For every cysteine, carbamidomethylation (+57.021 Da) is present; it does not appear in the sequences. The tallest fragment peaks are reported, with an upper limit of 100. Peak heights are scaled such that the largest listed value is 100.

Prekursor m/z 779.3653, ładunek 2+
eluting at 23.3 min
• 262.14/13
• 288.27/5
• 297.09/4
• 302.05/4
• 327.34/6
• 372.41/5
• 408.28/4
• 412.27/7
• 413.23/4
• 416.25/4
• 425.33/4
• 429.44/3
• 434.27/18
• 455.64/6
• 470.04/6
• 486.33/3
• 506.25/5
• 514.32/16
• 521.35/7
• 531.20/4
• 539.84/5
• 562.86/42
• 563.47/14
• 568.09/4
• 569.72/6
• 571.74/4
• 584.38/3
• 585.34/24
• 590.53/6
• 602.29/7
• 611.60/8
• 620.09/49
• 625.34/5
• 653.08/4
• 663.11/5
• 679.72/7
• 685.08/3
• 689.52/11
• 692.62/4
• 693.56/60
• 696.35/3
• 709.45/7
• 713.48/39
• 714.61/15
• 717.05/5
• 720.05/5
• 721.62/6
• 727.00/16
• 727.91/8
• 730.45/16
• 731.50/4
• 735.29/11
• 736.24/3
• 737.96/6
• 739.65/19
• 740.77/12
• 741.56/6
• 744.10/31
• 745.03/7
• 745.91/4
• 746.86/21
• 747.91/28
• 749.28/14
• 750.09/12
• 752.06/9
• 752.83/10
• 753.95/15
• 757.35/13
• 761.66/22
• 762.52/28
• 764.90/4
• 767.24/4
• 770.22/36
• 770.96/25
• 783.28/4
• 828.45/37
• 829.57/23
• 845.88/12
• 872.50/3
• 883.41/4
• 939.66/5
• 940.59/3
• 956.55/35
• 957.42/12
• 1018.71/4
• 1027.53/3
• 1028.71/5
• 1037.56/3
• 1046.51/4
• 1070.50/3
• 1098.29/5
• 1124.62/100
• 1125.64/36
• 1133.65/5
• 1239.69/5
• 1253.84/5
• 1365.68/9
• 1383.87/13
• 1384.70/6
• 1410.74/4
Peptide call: ATFNPAQDQCHIR (secure)
Modifications: only the fixed ones
Elemental formula: C65H100N22O21S
Error: +0.4 ppm
Share of listed intensity explained: 53%
Bond coverage: 11 of 12
Neutral mass: 1556.716 Da
Interpreted peaks: 288.27 = y2, 408.28 = y3-NH3, 416.25 = b4-H2O, 425.33 = y3, 434.27 = b4, 514.32 = b5-NH3, 562.86 = y9(2+), 584.38 = b6-H2O, 585.34 = y4, 602.29 = b6, 620.09 = y10(2+), 693.56 = y11(2+), 696.35 = y5-NH3, 713.48 = y5, 714.61 = y5 13C, 730.45 = b7, 731.50 = b7 13C, 744.10 = y12(2+), 770.22 = precursor-H2O(2+), 828.45 = y6, 829.57 = y6 13C, 956.55 = y7, 957.42 = y7 13C, 1027.53 = y8, 1124.62 = y9, 1125.64 = y9 13C, 1133.65 = b10, 1365.68 = b12-H2O

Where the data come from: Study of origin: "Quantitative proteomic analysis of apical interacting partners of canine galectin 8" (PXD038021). Taxon: Canis lupus familiaris. The sample: treatment: GST-galectin 8 pull-down; extract: apical biotinylation and two-step affinity purification. The protease used was trypsin. Instrument = LTQ Orbitrap Elite; fragmentation = CID. Fragment masses are of low resolution, good to about 0.5 m/z.